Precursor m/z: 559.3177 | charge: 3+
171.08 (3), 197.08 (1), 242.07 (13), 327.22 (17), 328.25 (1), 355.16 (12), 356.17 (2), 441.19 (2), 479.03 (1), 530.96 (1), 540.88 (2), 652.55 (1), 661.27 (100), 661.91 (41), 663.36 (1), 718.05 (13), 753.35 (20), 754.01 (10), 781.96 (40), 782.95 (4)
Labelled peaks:
171.08: b2
242.07: b3
327.22: a4
355.16: b4
356.17: b4 isotope
661.27: y12 2+
718.05: y13 2+
753.35: y14 2+
781.96: y15 2+
First choice: IGAIPEEIGHLTGLQK - probable
Mods: none | Theoretical neutral mass: 1674.9305 Da | Cleavages seen: 4 of 15 | Neutral mass: 1674.931 Da | Order not fixed by the main ion series: P5-K16

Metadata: The sample: run type: standard; material: synthetic tryptic peptide pool. Peptides were fragmented with CID and the spectra were recorded on Orbitrap Fusion ETD. MS2 resolution: low (0.5 m/z tolerance). Source: synthetic peptides.